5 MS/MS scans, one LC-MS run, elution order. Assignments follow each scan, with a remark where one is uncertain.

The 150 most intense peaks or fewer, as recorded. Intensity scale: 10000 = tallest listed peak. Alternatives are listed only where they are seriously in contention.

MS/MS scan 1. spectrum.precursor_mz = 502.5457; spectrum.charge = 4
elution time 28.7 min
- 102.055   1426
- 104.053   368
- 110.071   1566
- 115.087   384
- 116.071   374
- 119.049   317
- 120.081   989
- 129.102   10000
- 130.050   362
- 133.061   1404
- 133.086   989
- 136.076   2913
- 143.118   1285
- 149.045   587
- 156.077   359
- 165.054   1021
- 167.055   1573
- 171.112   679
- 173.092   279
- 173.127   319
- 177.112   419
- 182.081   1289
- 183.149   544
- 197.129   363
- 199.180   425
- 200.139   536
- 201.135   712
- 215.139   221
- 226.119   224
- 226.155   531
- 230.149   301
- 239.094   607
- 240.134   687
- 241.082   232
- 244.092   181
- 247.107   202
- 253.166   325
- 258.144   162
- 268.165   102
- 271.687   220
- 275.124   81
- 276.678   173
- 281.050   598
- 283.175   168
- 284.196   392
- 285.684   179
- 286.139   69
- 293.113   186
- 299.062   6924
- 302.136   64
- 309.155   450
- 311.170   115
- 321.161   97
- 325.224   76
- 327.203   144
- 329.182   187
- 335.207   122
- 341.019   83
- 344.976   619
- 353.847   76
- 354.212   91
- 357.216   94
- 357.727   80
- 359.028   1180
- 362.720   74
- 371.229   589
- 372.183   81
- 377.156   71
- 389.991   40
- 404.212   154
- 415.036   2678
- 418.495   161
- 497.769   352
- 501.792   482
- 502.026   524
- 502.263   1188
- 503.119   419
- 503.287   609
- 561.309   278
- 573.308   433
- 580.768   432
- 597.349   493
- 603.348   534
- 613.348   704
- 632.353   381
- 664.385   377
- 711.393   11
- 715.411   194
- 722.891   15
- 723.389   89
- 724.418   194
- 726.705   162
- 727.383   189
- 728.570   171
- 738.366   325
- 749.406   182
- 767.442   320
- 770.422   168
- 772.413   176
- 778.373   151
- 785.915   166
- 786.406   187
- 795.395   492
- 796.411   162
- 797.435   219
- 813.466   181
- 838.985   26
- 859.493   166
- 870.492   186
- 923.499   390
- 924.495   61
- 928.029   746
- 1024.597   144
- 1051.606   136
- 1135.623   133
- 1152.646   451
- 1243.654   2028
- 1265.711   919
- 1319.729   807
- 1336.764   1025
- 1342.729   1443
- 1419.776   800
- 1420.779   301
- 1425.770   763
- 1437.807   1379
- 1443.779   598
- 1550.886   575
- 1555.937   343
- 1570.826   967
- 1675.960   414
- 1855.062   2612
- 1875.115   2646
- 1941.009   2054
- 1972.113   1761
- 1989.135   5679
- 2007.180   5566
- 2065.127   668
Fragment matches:
133.06  y1+
795.40  y6+
923.50  y7+
1152.65  y9+
1265.71  y10+
1336.76  y11+
1437.81  y12+
1550.89  y13+
603.35  y15+++
200.14  b2+
329.18  b3+
285.68  b5++
1875.12  b16+
244.09  y2-H2O+
778.37  y6-NH3+
1135.62  y9-NH3+
1319.73  y11-NH3+
1419.78  y12-H2O+
767.44  y13-NH3++
311.17  b3-H2O+
276.68  b5-H2O++
327.20  b6-H2O++
362.72  b7-H2O++
102.06  imm. E
136.08  imm. Y
924.50  y7+ isotope
1420.78  y12-H2O+ isotope
Candidate: AKEKLTALTKKYRITEN
Confidence: 99%
Mass error: +0.6 ppm; Cleavages seen: 10 of 16; Protein's organism: Homo sapiens; Observed mass: 2006.154 Da

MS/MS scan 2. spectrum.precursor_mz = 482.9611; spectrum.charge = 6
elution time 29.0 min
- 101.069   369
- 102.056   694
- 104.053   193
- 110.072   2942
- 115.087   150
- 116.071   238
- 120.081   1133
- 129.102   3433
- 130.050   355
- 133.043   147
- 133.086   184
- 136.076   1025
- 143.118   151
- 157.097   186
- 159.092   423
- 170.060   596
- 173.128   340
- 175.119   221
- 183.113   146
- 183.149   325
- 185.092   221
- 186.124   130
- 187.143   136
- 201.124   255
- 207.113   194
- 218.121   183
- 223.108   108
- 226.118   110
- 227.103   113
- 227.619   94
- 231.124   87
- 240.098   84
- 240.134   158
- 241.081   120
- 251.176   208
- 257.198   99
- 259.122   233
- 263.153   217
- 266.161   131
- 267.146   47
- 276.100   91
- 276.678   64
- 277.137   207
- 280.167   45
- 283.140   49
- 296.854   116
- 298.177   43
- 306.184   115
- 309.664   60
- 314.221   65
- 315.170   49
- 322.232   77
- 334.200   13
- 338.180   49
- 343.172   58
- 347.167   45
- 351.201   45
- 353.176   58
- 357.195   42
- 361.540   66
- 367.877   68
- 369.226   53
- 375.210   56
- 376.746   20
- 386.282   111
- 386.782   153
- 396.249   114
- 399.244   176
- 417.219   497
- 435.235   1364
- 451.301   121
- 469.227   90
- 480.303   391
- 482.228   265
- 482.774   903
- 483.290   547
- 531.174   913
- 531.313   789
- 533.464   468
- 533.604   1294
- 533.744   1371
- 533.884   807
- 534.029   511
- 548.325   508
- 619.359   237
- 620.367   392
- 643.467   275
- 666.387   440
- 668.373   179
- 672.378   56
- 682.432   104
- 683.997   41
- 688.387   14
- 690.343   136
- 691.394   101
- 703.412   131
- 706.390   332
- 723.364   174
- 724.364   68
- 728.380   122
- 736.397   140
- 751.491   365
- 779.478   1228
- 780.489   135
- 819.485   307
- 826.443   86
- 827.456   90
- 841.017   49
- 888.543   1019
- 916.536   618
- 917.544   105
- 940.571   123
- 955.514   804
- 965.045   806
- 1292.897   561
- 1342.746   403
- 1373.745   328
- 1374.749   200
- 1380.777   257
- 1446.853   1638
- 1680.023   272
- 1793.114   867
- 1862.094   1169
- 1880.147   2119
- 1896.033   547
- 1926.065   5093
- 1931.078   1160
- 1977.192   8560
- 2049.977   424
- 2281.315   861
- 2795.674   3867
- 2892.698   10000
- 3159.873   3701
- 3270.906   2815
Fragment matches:
643.47  y5+
322.23  y5++
386.28  y6++
1292.90  y10+
1680.02  y13+
1793.11  y14+
1880.15  y15+
940.57  y15++
1977.19  y16+
2795.67  y23+
666.39  b6+
779.48  b7+
916.54  b8+
306.18  b8+++
1342.75  b12+
736.40  b13++
888.54  y14-NH3++
183.15  a2+
280.17  int PSL-H2O
298.18  int PSL
343.17  int ARD
435.24  int LHPS
102.06  imm. E
110.07  imm. H
917.54  b8+ isotope
Candidate: PLARDLLHPSLEEEKKKHKKKRLV
Confidence: 99%
Mass error: +1.5 ppm; Cleavages seen: 12 of 23; Protein's organism: Homo sapiens; Observed mass: 2891.723 Da

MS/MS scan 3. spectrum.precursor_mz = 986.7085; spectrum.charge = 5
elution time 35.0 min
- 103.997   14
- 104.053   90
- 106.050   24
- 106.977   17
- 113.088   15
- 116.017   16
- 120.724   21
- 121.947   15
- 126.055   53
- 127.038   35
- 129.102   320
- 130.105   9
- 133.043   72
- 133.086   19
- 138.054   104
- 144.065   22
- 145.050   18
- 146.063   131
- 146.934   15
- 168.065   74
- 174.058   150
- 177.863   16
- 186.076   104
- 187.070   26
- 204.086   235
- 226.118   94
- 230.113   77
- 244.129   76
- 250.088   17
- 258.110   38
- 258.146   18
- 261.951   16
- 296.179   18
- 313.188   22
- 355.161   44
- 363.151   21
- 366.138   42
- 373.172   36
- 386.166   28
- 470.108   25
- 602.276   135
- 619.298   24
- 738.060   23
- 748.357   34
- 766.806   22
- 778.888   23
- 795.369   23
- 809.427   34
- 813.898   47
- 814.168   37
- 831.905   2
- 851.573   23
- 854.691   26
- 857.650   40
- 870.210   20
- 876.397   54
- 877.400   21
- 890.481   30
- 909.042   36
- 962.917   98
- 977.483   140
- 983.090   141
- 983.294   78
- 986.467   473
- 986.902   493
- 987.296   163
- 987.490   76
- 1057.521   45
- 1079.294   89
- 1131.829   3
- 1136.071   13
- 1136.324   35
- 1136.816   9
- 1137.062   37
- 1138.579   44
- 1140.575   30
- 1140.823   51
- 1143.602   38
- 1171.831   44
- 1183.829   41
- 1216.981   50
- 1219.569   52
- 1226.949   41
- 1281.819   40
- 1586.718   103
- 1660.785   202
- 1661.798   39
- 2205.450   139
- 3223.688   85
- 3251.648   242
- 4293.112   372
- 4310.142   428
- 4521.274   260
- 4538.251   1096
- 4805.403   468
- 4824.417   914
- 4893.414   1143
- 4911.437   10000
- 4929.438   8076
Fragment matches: no assignments
Candidate: no reliable match
Observed mass: 4928.506 Da

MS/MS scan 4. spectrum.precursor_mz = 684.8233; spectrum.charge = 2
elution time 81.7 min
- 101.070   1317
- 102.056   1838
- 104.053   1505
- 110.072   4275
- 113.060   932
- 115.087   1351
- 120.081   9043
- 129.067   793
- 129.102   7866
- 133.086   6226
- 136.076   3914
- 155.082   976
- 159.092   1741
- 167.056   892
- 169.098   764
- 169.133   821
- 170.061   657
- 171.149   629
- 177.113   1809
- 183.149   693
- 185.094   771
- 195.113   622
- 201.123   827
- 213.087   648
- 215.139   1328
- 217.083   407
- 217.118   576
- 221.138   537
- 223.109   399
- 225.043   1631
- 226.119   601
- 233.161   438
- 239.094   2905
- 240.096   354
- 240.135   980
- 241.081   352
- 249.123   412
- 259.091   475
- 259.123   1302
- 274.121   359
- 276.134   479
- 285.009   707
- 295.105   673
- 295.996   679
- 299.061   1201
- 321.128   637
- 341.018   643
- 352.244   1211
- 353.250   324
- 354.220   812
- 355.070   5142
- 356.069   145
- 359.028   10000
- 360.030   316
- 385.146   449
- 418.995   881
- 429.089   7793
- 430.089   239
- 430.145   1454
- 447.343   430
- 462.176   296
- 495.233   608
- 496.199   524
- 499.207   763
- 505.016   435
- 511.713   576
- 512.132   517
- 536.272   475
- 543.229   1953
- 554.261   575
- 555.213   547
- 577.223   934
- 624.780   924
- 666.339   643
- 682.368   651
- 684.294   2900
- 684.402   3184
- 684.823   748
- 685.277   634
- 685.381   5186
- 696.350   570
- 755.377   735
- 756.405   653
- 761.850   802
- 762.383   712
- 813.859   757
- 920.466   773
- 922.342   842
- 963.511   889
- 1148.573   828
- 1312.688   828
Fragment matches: no assignments
Candidate: none found
Observed mass: 1367.632 Da

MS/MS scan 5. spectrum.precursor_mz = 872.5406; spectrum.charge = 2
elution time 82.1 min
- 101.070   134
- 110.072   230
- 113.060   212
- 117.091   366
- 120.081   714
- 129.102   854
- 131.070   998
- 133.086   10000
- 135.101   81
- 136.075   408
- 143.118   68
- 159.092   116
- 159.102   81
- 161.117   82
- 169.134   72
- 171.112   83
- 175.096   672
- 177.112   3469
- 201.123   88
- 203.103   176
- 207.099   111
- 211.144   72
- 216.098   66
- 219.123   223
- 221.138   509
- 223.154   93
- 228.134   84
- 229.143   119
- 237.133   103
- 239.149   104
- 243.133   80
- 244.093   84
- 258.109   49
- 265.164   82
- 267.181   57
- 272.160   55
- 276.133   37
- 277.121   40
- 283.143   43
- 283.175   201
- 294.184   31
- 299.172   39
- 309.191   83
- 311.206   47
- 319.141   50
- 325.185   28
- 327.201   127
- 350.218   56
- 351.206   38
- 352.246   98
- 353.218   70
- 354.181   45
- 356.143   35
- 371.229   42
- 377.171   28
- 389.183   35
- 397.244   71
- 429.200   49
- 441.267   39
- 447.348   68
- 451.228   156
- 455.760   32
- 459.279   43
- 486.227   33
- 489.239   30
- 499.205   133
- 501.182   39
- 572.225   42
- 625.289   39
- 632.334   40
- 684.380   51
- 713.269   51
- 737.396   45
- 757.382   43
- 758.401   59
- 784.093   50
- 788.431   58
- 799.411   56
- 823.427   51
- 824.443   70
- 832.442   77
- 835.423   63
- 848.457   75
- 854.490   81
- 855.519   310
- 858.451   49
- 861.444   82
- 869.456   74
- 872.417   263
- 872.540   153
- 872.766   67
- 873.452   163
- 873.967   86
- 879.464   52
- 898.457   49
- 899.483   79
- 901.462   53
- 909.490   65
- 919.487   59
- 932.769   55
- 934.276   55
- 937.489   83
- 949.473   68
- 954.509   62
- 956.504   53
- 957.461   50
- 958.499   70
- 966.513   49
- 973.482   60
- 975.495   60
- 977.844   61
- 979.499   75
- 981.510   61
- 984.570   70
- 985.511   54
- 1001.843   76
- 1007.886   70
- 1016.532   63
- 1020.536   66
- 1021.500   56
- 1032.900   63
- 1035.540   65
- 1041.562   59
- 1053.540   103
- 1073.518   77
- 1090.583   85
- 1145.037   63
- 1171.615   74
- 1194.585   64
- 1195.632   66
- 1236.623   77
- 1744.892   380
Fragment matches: no assignments
Candidate: no confident match
Observed mass: 1743.067 Da

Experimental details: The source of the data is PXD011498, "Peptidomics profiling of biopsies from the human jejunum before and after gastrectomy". Sample: Homo sapiens. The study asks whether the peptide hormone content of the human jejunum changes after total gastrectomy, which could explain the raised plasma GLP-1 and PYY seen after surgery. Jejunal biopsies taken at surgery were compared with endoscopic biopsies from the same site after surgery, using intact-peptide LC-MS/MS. The sample: material: jejunum biopsy tissue; extract: peptides, guanidine HCl homogenate, acetonitrile precipitation, HLB solid phase extraction, reduced and alkylated. No enzymatic digestion preceded the measurement of these peptides. The mass spectrometer used for acquisition was Q Exactive.